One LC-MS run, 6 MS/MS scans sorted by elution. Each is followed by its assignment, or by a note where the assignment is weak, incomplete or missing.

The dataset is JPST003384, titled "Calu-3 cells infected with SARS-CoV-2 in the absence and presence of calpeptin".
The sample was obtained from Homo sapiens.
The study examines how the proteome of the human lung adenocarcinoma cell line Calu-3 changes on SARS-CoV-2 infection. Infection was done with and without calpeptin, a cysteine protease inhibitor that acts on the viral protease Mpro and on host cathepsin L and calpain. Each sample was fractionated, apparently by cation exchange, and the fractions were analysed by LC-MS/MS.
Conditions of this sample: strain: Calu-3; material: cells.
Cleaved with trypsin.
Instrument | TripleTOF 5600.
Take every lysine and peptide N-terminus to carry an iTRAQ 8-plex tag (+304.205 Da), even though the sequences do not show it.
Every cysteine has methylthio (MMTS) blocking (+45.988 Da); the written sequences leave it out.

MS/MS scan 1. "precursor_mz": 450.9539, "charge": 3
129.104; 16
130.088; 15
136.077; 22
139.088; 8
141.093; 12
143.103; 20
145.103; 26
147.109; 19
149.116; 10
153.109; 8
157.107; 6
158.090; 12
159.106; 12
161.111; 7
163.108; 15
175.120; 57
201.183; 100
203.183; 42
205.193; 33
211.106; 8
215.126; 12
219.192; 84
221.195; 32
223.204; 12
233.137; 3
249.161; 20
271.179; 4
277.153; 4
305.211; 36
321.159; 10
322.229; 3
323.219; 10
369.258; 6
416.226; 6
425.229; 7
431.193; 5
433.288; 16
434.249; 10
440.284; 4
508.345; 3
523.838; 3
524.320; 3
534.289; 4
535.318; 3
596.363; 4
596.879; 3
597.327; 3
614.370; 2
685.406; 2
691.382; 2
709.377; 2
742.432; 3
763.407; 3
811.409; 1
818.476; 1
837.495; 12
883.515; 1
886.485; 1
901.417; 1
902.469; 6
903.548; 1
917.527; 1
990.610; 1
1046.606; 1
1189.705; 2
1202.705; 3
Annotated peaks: -
Ranking: no peptide assigned
Precursor neutral mass: 1349.840 Da

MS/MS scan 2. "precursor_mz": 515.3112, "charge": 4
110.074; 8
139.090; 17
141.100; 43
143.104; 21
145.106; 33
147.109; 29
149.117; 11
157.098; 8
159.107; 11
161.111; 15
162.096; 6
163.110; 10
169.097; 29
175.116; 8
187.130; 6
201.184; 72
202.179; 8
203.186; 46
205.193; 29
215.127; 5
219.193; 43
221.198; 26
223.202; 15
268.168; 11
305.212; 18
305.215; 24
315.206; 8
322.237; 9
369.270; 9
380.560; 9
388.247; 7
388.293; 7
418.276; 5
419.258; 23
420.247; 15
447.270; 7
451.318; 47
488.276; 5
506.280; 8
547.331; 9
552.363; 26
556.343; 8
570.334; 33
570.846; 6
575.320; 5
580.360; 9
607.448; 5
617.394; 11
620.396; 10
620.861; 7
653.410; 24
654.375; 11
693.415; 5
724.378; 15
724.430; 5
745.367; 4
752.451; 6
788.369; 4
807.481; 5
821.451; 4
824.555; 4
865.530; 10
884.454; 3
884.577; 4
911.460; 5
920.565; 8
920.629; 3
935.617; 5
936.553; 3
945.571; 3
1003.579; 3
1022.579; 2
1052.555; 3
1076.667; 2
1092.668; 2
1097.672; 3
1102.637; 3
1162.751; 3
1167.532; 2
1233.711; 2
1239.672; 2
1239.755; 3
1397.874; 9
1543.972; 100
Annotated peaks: -
Ranking: no reliable match
Precursor neutral mass: 2057.216 Da

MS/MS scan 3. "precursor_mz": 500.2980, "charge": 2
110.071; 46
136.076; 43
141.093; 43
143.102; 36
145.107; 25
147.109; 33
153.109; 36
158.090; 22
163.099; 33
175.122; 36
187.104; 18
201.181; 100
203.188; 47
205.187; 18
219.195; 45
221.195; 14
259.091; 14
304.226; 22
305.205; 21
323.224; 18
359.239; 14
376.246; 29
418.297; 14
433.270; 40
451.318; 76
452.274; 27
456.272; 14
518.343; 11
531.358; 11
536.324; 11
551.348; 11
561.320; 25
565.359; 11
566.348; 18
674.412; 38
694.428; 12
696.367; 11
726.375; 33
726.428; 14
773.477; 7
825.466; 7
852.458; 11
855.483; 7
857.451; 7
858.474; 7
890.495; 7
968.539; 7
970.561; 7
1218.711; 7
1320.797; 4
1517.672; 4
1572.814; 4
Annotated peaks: -
Ranking: no peptide assigned
Precursor neutral mass: 998.581 Da

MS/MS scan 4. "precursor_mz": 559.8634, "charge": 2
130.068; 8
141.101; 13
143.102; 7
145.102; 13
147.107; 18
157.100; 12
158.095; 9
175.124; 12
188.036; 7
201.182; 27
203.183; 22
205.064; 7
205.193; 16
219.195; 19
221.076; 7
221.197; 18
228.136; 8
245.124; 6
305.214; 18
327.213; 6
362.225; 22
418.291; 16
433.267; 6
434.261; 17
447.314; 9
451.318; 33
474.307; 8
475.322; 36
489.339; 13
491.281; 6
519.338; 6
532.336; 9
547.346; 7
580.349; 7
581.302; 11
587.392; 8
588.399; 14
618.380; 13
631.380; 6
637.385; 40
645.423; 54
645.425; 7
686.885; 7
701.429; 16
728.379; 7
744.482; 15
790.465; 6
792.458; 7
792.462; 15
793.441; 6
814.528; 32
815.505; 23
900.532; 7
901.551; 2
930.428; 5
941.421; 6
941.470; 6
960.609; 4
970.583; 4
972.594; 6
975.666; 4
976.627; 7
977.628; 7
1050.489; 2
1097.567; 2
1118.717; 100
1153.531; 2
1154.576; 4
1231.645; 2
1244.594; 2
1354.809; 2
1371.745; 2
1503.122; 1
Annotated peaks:
precursor+	1118.717
b3+	645.423
cleaved tag	305.214
b1+	418.291
y6+	701.429
b4+	744.482
b2+	532.336
y1-NH3+	158.095
y4+	474.307
y5+	587.392
y2-NH3+	245.124
Ranking:
#1 INLVLSR (very weak, 30%)
Precursor neutral mass: 1117.712 Da

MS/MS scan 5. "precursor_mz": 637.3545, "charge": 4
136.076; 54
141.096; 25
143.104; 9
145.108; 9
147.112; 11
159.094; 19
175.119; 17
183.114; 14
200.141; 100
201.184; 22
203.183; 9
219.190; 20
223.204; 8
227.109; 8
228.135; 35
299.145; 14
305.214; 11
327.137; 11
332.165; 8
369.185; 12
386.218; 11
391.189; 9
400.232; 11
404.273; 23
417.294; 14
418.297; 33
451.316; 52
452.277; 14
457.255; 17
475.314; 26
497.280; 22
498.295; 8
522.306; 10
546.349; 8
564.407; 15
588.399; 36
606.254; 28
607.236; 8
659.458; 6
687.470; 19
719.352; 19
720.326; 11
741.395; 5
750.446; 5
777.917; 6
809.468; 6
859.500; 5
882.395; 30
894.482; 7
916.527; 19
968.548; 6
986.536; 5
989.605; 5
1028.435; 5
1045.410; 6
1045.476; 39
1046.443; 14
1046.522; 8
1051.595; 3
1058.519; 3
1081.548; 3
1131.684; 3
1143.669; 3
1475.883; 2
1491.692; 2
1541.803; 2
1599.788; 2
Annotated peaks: -
Ranking: no confident match
Precursor neutral mass: 2545.389 Da

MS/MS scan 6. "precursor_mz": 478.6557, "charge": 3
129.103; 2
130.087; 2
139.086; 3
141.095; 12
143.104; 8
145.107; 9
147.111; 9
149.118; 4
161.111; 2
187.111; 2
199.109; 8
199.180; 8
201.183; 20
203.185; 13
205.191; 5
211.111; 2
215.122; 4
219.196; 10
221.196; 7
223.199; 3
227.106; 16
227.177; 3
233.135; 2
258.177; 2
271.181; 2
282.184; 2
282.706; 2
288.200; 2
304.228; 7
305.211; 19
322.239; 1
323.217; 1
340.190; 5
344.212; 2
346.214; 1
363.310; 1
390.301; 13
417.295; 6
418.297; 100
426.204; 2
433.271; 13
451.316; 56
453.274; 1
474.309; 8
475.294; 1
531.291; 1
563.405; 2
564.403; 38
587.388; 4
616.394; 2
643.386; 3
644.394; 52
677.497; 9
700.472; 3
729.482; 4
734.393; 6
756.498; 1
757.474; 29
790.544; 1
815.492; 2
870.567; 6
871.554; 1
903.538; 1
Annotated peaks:
b1+	418.297
y1+	451.316
b3+	644.394
y2+	564.403
b4+	757.474
cleaved tag	305.211
a1+	390.301
y3+	677.497
int(LL-CO)	199.180
b5+	870.567
int(PEL)	340.190
a4+	729.482
int(LL)	227.177
y2++	282.706
a3+	616.394
int(PELL)	453.274
Ranking:
#1 LPELLLK (weak, 60%)
Precursor neutral mass: 1432.945 Da